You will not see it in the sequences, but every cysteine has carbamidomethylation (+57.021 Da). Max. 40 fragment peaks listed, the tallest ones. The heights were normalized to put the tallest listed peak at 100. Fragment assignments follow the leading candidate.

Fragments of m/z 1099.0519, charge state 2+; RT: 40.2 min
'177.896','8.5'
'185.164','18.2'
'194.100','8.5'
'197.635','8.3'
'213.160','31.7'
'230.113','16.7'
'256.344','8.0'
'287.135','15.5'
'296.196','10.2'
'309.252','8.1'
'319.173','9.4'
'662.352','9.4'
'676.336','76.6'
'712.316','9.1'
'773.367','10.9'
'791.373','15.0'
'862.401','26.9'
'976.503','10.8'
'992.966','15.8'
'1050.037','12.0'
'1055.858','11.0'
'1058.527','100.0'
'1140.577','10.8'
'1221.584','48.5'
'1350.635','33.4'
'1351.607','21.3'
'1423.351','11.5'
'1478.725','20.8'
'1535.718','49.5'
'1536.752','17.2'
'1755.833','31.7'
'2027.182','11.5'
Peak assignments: 319.173 is y3; 676.336 is y7; 791.373 is y8; 862.401 is y9; 1058.527 is y11; 1221.584 is y12; 1350.635 is y13; 1478.725 is y14; 1755.833 is y17; 992.966 is y19(2+); 213.160 is b2; 662.352 is b6; 976.503 is b9; 296.196 is b3-H2O; 185.164 is a2; 230.113 is int TQ; 287.135 is int TQG
Match: IVTQGYGKEYPVADNGSVSGR (prob. 99%)
Elemental formula: C95H149N27O33 | Precursor mass error: +3.7 ppm | Matched intensity: 70% | Bond coverage: 11 of 20 | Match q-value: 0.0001 | Observed mass: 2196.089 Da

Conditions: Enzyme used for proteolysis: trypsin. Instrument and fragmentation method: Q Exactive, HCD.